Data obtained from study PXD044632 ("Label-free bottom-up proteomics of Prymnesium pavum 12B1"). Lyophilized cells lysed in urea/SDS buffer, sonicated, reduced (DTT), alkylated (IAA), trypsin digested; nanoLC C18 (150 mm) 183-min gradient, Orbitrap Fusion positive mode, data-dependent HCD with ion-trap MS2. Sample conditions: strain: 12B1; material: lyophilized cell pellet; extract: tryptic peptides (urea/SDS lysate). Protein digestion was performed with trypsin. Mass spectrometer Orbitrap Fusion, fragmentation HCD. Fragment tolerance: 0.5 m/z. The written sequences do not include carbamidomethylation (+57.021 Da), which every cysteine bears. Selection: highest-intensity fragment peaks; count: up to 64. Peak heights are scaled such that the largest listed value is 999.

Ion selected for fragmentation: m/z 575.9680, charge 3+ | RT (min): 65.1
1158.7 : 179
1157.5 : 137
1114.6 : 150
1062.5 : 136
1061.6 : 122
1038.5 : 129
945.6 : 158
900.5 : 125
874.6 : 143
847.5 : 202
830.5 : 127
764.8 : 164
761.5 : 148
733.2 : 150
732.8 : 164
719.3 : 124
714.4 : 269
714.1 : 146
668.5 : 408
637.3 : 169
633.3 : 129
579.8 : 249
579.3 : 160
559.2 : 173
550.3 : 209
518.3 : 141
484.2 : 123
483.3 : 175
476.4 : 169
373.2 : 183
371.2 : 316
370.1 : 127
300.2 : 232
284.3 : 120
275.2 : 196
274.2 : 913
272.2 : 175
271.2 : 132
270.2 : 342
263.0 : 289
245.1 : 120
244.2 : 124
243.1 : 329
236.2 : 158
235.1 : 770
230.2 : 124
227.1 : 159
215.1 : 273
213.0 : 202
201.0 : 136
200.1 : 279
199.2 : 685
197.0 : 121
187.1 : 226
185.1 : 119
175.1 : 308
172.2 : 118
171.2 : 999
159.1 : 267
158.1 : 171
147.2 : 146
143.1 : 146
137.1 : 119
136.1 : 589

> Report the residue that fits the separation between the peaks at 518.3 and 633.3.
The spacing of 115.0 matches aspartate (D), whose residue mass is 115.0.

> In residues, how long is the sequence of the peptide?
A total of 16 residues.

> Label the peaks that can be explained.
y1-NH3: 158.1
a2: 171.2
y1: 175.1
b2: 199.2
y2-H2O: 270.2
a3: 272.2
b3: 300.2
b10^2: 483.3
y4: 518.3
y10^2: 579.8
y5: 633.3
y11^2: 637.3
y13^2: 714.1
y6: 761.5
y14^2: 764.8
y7: 874.6
y8: 945.6
y10: 1157.5

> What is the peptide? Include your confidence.
VVTPGDPDALKDETLR
Probability correct: 0.99

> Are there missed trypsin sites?
After K11; 1 in total.

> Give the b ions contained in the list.
b2, b3 and b10.

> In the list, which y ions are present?
y1, y4, y5, y6, y7, y8, y10, y11, y13 and y14.

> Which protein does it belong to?
Phosphoglycerate mutase (2,3-diphosphoglycerate-dependent) (AB1Y20_018201, A0AB34JMY1), residues 316 to 331.